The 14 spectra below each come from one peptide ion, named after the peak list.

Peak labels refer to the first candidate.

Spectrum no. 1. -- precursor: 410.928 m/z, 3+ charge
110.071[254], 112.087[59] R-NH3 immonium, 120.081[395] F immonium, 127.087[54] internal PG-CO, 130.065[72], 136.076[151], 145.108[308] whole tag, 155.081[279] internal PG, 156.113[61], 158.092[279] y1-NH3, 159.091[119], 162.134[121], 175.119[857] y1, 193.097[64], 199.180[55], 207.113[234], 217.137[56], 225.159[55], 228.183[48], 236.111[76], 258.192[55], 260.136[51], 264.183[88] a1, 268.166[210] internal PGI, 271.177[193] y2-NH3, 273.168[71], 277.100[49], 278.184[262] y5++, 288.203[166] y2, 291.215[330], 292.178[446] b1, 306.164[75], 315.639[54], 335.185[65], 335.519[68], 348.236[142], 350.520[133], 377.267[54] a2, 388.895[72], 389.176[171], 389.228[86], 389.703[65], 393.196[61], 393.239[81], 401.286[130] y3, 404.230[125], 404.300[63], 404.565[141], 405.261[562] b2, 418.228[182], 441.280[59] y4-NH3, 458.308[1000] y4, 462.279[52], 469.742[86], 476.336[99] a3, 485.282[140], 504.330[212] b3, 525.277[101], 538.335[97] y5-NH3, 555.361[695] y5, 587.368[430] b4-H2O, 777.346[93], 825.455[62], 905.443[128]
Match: (+144.10)-FLVTAPGIIR
Reliability: secure, 99%
Mods: an iTRAQ 4-plex tag on the N-terminus; Chemical formula: C56[13C]3H99N14[15N]O13; Calculated monoisotopic mass: 1229.7618 Da; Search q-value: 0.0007; Order taken from the database: T4-A5

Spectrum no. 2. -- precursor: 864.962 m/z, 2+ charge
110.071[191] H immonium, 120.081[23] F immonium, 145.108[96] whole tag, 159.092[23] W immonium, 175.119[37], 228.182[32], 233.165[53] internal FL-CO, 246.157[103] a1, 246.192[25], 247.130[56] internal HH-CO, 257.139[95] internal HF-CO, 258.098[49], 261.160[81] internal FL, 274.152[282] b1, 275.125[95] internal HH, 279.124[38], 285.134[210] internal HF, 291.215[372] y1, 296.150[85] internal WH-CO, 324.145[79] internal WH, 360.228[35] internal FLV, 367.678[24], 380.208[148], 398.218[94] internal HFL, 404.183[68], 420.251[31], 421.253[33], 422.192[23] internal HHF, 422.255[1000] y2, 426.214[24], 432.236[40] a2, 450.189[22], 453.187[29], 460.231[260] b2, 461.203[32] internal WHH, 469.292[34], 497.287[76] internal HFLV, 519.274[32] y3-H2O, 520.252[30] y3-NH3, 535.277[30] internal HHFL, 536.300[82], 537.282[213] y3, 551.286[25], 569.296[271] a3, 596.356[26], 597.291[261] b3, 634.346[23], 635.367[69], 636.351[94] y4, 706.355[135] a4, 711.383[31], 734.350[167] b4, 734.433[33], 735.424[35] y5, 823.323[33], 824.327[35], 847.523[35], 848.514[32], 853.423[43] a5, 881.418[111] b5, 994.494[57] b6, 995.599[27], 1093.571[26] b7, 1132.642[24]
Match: (+144.10)-EWHHFLVVN(+0.98)MK(+144.10)
Reliability: secure, 98%
Mods: an iTRAQ 4-plex tag on the N-terminus, deamidation on N9 and an iTRAQ 4-plex tag on K11; Chemical formula: C76[13C]6H121N19[15N]2O18S; Calculated monoisotopic mass: 1727.9061 Da; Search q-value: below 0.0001; Order taken from the database: none

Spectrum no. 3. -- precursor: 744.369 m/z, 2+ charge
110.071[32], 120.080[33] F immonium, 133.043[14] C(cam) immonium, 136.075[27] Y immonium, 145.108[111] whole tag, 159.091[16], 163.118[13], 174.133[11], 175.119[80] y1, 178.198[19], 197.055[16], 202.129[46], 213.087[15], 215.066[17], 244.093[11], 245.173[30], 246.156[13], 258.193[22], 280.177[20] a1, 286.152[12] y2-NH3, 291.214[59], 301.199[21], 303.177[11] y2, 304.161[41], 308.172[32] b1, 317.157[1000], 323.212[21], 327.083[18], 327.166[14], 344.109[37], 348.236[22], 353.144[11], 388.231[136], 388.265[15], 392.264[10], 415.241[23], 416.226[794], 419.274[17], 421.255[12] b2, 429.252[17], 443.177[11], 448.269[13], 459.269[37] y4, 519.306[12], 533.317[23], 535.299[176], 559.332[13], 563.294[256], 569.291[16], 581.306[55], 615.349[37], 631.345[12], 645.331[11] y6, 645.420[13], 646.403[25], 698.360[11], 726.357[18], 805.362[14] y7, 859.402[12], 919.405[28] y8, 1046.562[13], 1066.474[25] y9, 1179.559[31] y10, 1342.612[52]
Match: (+144.10)-YLFNC(+57.02)GEGVQR selected as M+1
Reliability: probable, 90%
Mods: an iTRAQ 4-plex tag on the N-terminus and carbamidomethylation on C5; Chemical formula: C62[13C]3H99N18[15N]O19S; Calculated monoisotopic mass: 1485.7156 Da; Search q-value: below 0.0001; Order taken from the database: G6-E7, G8-V9

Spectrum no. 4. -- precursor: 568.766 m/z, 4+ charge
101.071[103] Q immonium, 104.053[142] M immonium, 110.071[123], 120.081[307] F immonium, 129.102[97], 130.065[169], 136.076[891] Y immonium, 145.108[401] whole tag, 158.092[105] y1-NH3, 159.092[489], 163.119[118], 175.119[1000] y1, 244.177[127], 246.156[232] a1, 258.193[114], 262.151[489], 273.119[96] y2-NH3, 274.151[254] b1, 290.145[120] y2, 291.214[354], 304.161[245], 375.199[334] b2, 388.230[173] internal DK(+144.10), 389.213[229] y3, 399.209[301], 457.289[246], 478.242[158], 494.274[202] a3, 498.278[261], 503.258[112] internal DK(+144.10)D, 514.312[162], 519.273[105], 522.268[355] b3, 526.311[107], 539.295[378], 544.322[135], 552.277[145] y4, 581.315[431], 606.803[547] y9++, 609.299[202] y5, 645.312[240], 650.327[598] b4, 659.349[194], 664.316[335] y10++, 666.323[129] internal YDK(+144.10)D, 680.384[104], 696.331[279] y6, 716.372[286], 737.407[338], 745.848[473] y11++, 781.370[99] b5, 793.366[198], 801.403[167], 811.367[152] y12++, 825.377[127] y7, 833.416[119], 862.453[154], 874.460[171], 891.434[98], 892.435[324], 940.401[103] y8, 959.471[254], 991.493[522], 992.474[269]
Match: (+144.10)-ETFQMYDK(+144.10)DESGYVDR selected as M+1
Reliability: secure, 99%
Mods: an iTRAQ 4-plex tag on the N-terminus and an iTRAQ 4-plex tag on K8; Chemical formula: C93[13C]6H147N23[15N]2O34S; Calculated monoisotopic mass: 2270.0405 Da; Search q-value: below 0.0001; Order taken from the database: none

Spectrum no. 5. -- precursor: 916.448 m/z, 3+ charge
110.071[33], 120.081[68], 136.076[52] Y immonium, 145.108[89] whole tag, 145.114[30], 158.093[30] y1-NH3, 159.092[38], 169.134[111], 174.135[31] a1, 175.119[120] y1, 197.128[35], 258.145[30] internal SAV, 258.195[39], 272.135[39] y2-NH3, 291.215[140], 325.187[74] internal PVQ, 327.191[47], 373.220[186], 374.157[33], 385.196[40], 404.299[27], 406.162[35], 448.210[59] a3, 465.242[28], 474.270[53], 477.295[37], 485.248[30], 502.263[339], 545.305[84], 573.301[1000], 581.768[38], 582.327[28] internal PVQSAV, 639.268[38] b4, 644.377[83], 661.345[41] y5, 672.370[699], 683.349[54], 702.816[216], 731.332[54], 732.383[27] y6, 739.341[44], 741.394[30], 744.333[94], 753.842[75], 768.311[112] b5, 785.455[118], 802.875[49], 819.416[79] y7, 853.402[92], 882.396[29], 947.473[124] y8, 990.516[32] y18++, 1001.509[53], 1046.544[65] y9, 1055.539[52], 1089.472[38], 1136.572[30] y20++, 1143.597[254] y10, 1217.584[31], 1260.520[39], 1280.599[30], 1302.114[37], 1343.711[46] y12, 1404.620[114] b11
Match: (+144.10)-GNC(+57.02)YELVSTVDTVPVQSAVLC(+57.02)NR with a sodium ion in place of a proton (+21.982 Da) (unlocalised)
Reliability: probable, 90%

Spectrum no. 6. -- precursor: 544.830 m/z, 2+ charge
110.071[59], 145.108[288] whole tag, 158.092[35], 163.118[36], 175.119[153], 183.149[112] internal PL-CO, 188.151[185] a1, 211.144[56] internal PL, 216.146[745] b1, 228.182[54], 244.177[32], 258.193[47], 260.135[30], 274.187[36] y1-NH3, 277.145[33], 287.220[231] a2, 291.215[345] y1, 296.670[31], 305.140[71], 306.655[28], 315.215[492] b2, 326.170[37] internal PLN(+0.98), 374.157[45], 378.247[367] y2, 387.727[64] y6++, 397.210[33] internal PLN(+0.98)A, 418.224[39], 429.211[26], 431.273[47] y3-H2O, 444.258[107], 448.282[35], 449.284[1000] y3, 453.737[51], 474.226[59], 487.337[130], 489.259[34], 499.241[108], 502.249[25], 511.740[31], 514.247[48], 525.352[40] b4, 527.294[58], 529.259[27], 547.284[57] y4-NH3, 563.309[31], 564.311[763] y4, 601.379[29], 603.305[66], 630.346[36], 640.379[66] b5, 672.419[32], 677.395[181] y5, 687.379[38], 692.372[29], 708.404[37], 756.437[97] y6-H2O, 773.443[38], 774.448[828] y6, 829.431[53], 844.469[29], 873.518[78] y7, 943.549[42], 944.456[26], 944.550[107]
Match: (+144.10)-AVPLN(+0.98)ASK(+144.10)
Reliability: secure, 99%
Mods: an iTRAQ 4-plex tag on the N-terminus, deamidation on N5 and an iTRAQ 4-plex tag on K8; Chemical formula: C43[13C]6H85N11[15N]2O14; Calculated monoisotopic mass: 1087.6481 Da; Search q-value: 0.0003; Order taken from the database: none

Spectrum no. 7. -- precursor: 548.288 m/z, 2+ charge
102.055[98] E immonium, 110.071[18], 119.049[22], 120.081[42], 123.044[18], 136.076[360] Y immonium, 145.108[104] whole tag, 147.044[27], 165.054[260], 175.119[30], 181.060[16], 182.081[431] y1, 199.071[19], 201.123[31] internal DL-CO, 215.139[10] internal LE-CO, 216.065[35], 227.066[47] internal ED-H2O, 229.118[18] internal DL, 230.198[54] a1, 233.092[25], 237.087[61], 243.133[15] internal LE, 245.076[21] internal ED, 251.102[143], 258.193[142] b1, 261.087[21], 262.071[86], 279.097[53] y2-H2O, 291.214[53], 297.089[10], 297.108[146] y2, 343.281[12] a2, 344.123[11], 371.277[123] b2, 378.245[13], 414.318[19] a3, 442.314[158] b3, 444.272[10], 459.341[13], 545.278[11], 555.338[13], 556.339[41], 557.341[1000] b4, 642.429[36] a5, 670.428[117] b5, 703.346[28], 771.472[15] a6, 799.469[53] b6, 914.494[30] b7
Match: (+144.10)-ILADLEDY
Reliability: secure, 99%
Mods: an iTRAQ 4-plex tag on the N-terminus; Chemical formula: C47[13C]3H78N9[15N]O17; Calculated monoisotopic mass: 1094.5617 Da; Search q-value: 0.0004; Order taken from the database: none

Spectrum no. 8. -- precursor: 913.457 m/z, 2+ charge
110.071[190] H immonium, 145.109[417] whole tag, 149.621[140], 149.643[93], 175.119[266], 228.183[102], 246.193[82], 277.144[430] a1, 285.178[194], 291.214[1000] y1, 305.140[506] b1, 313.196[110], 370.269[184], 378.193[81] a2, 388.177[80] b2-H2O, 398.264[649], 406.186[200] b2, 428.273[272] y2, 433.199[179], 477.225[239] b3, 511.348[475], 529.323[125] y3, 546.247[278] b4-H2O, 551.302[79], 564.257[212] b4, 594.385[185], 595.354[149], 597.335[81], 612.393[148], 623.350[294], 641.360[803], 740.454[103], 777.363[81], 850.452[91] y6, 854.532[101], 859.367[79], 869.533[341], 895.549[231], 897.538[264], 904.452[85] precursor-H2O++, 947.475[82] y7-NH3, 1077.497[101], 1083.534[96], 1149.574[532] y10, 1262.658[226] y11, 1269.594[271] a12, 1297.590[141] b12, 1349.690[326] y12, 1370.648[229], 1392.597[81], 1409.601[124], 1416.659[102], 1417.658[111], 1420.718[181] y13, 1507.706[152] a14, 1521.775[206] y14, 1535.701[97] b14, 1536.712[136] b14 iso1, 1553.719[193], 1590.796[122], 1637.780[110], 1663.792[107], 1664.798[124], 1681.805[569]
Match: (+144.10)-C(+57.02)TASLGGANLGETHK(+144.10) plus a sodium ion in place of a proton (+21.982 Da), site not determined
Reliability: probable, 90%

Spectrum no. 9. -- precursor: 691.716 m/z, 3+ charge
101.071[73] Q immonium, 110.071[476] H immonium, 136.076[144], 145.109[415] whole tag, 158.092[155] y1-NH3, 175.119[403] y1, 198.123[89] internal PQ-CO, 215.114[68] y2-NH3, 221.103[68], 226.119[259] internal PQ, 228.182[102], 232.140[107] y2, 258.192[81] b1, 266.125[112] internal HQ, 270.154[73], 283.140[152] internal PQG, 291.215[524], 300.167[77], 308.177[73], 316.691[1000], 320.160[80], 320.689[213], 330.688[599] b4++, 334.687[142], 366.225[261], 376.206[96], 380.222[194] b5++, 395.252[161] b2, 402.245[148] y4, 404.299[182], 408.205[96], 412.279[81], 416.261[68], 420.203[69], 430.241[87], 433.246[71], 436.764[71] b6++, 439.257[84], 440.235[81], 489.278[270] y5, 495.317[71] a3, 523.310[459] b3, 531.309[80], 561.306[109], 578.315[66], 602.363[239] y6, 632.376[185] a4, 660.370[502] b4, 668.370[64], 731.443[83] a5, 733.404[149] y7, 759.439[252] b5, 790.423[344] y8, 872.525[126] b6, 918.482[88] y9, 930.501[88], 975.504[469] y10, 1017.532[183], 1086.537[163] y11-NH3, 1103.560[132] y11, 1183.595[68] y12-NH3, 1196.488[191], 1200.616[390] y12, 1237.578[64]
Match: (+144.10)-IHQHVLPQGQGMLSGIGR selected as M+1
Reliability: secure, 99%
Mods: an iTRAQ 4-plex tag on the N-terminus; Chemical formula: C87[13C]3H150N29[15N]O24S; Calculated monoisotopic mass: 2071.1231 Da; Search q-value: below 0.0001; Order taken from the database: G15-I16

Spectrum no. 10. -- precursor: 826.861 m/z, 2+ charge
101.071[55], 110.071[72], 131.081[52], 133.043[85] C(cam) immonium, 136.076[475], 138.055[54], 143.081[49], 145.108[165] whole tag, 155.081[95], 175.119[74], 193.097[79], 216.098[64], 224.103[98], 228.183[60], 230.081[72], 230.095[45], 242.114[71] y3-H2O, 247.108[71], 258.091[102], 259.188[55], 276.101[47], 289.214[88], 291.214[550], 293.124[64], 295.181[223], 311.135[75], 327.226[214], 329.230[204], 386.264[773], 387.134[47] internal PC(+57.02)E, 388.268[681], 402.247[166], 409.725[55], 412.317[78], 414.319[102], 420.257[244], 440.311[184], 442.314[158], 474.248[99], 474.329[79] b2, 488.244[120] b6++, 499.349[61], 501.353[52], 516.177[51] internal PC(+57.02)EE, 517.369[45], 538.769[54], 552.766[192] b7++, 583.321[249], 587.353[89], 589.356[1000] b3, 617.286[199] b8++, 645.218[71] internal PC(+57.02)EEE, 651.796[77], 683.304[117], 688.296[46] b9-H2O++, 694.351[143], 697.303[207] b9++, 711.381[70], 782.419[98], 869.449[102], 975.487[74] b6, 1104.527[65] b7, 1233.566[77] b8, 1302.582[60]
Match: (+144.10)-GK(+144.10)DPC(+57.02)EEEC(+57.02)PGS
Reliability: secure, 98%
Mods: an iTRAQ 4-plex tag on the N-terminus, an iTRAQ 4-plex tag on K2, carbamidomethylation on C5 and carbamidomethylation on C9; Chemical formula: C60[13C]6H105N17[15N]2O26S2; Calculated monoisotopic mass: 1651.7062 Da; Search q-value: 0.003; Order taken from the database: G1-K2, P4-E6, P10-S12

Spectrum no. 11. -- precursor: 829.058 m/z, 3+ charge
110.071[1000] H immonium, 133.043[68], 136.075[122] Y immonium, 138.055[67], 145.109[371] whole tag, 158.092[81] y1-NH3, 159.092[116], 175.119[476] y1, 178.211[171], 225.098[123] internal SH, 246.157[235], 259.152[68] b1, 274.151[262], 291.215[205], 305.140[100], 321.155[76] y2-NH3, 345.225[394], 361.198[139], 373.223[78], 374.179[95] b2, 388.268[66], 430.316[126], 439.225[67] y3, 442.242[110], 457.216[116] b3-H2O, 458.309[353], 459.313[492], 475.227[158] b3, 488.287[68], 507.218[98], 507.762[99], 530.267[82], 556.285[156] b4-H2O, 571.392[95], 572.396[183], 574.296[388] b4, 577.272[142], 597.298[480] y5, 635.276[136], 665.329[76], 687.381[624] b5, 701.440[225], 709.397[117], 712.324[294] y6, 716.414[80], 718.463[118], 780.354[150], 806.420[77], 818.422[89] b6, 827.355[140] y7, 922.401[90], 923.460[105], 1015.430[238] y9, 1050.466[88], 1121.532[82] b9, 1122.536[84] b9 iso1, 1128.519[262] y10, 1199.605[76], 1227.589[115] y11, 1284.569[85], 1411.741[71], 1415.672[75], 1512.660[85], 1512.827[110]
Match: (+144.10)-NDTVLMTDSHVLSTN(+0.98)DSATYR
Reliability: secure, 99%
Mods: an iTRAQ 4-plex tag on the N-terminus and deamidation on N15; Chemical formula: C100[13C]3H165N28[15N]O40S; Calculated monoisotopic mass: 2484.1560 Da; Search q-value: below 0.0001; Order taken from the database: T7-S9, S13-T14, S17-A18, T19-Y20

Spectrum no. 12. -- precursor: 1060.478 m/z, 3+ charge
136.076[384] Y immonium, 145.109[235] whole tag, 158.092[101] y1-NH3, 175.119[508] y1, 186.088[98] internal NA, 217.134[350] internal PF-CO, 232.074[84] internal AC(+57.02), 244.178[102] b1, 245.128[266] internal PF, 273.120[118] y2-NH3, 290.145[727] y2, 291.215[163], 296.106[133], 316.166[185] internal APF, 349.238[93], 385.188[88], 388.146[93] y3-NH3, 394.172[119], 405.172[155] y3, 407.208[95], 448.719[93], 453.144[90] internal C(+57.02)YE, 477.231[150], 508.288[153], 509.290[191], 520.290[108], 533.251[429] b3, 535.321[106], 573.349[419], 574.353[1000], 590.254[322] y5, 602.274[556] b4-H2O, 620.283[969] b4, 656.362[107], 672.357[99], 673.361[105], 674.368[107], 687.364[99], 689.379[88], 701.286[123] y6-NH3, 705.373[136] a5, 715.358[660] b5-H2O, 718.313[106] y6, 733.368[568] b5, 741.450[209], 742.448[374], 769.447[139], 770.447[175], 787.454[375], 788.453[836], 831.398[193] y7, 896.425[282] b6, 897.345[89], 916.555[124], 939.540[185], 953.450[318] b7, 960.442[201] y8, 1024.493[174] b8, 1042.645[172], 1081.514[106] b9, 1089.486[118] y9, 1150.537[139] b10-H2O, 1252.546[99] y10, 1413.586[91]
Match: (+144.10)-VC(+57.02)ESIYGAGSVNAPFAC(+57.02)YEEIQGQN(+0.98)DR
Reliability: secure, 99%
Mods: an iTRAQ 4-plex tag on the N-terminus, carbamidomethylation on C2, carbamidomethylation on C17 and deamidation on N25; Chemical formula: C132[13C]3H203N36[15N]O48S2; Calculated monoisotopic mass: 3178.4094 Da; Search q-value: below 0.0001; Order taken from the database: C2-E3, S10-C17, G23-Q24

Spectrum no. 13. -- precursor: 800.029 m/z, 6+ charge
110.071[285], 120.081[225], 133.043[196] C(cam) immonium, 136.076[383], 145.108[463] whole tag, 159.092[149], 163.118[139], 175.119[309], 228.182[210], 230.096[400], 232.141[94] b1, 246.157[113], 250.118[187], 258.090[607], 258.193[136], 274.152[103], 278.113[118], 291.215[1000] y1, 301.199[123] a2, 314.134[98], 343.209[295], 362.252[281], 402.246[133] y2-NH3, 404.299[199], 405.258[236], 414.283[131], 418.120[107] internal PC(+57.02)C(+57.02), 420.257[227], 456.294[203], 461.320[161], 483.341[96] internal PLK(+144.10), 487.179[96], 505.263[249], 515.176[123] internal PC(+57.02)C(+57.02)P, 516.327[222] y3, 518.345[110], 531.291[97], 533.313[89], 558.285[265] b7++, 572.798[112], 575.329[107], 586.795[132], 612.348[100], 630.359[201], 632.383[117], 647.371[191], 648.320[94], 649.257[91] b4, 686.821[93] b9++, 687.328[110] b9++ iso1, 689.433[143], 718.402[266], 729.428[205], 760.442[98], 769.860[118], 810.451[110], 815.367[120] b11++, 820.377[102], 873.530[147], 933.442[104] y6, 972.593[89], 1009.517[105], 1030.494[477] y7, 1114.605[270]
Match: (+144.10)-SPC(+57.02)C(+57.02)PPK(+144.10)PC(+57.02)PC(+57.02)PPPC(+57.02)PC(+57.02)PC(+57.02)PATC(+57.02)PC(+57.02)PLK(+144.10)PPC(+57.02)C(+57.02)PQK(+144.10) selected as M+2
Reliability: probable, 90%
Mods: an iTRAQ 4-plex tag on the N-terminus, carbamidomethylation on C3, carbamidomethylation on C4, an iTRAQ 4-plex tag on K7, carbamidomethylation on C9, carbamidomethylation on C11, carbamidomethylation on C15, carbamidomethylation on C17, carbamidomethylation on C19, carbamidomethylation on C23, carbamidomethylation on C25, an iTRAQ 4-plex tag on K28, carbamidomethylation on C31, carbamidomethylation on C32 and an iTRAQ 4-plex tag on K35; Chemical formula: C190[13C]12H322N54[15N]4O54S11; Calculated monoisotopic mass: 4792.1445 Da; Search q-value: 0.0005; Order taken from the database: P2-C4, P5-K7, P8-C9, P10-C11, P12-K28, P30-C32, P33-Q34

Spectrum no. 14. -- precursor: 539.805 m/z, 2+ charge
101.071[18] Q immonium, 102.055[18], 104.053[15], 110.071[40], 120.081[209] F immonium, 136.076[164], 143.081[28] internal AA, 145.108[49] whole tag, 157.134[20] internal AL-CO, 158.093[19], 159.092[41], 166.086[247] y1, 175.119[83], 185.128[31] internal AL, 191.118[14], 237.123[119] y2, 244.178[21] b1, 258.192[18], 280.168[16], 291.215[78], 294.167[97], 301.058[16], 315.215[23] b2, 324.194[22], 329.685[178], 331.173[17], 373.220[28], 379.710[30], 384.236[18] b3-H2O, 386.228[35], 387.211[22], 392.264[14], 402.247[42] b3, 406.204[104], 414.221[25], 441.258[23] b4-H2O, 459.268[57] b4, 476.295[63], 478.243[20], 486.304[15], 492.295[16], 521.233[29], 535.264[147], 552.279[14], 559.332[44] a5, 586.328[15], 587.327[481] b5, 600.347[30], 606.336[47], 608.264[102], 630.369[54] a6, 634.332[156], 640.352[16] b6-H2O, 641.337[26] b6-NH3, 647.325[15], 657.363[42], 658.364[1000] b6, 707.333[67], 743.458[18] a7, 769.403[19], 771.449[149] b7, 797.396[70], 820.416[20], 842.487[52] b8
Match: (+144.10)-VASGQALAAF
Reliability: secure, 99%
Mods: an iTRAQ 4-plex tag on the N-terminus; Chemical formula: C46[13C]3H79N12[15N]O14; Calculated monoisotopic mass: 1077.5940 Da; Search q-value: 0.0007; Order taken from the database: none

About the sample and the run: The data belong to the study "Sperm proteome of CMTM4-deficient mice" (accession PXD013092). The sample analysed here came from Mus musculus. The sample: material: sperm; itraq mix: Cmtm4 knockout and wild type. For digestion, trypsin was used. Instrument = Q Exactive.